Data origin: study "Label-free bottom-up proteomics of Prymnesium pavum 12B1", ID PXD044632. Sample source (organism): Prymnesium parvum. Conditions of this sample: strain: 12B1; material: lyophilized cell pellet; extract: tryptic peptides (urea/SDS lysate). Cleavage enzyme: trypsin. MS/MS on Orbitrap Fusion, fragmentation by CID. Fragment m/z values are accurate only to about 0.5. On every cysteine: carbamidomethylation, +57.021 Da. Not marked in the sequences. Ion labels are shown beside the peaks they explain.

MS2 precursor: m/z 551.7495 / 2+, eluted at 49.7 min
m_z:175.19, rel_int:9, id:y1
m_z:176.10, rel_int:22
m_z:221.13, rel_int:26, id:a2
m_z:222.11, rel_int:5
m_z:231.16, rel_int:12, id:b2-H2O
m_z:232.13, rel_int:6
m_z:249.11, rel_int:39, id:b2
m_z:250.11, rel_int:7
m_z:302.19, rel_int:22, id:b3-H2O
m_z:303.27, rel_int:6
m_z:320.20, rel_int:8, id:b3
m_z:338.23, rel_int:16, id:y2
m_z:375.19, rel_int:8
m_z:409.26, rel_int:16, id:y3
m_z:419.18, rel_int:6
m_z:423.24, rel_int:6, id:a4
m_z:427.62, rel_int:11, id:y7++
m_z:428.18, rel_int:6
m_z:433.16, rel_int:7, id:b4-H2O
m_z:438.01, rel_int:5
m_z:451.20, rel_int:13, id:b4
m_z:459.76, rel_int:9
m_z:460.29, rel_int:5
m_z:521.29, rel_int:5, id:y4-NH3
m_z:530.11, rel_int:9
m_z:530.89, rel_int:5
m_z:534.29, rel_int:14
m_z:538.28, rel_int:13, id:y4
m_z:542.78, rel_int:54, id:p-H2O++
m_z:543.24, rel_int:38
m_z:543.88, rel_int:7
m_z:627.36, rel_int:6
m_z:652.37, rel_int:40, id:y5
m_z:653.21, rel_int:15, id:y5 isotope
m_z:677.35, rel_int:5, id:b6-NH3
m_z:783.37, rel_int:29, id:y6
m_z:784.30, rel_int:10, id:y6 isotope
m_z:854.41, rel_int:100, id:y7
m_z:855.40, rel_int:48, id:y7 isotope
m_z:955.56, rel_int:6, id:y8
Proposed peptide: FTAMNEAYR
Est. probability: 0.99
Modified residues: none; Formula: C48H71N13O15S; Monoisotopic mass: 1101.4913 Da; Matched intensity: 76%; Bonds covered: 8 of 8; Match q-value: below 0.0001; Protein match: Parahox neighbor (AB1Y20_014783, A0AB34IBV9); Location: 104-112; Observed mass: 1101.484 Da; Stretches of unproven order: none